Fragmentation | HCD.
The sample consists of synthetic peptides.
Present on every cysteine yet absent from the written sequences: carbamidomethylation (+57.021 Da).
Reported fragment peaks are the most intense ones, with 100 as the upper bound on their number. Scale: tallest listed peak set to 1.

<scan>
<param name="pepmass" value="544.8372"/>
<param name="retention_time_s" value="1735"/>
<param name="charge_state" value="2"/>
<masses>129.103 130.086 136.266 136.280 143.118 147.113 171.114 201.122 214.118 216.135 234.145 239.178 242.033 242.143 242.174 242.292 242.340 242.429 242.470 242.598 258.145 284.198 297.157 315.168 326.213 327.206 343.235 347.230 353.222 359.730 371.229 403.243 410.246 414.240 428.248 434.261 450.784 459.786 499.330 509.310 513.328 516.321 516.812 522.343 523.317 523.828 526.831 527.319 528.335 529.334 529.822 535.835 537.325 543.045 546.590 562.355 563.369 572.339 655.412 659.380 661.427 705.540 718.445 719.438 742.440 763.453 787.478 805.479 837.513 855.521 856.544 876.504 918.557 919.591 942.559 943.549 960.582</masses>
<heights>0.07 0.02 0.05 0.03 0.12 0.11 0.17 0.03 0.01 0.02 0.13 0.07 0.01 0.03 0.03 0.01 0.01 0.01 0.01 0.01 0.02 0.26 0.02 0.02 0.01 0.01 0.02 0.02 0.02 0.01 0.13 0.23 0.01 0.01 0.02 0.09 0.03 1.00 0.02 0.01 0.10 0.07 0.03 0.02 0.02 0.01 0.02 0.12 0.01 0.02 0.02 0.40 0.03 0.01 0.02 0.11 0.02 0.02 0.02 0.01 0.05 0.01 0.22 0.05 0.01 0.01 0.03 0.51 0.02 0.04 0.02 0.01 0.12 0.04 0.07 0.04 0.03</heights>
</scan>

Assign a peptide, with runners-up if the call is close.
- GLISGVKSLSK, 0.99

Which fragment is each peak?
147.113 (y1), 234.145 (y2), 347.230 (y3), 434.261 (y4), 562.355 (y5), 661.427 (y6), 718.445 (y7), 359.730 (y7++), 805.479 (y8), 403.243 (y8++), 918.557 (y9), 459.786 (y9++), 516.321 (y10++), 171.114 (b2), 284.198 (b3), 371.229 (b4), 428.248 (b5), 527.319 (b6), 655.412 (b7), 742.440 (b8), 855.521 (b9), 942.559 (b10), 129.103 (y1-H2O), 130.086 (y1-NH3), 216.135 (y2-H2O), 787.478 (y8-H2O), 450.784 (y9-H2O++), 353.222 (b4-H2O), 410.246 (b5-H2O), 509.310 (b6-H2O), 837.513 (b9-H2O), 143.118 (a2), 343.235 (a4), 535.835 (precursor-H2O++), 201.122 (internal-IS), 258.145 (internal-ISG)

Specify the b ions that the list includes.
b2, b3, b4, b5, b6, b7, b8, b9 and b10.

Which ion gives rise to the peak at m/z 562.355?
m/z: 562.355 | Ion: y5 | Description: the last 5 residues (KSLSK), charge 1+

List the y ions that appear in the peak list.
y1, y2, y3, y4, y5, y6, y7, y8, y9 and y10.

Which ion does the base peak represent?
m/z 459.786 represents y9++, namely the last 9 residues (ISGVKSLSK), charge 2+.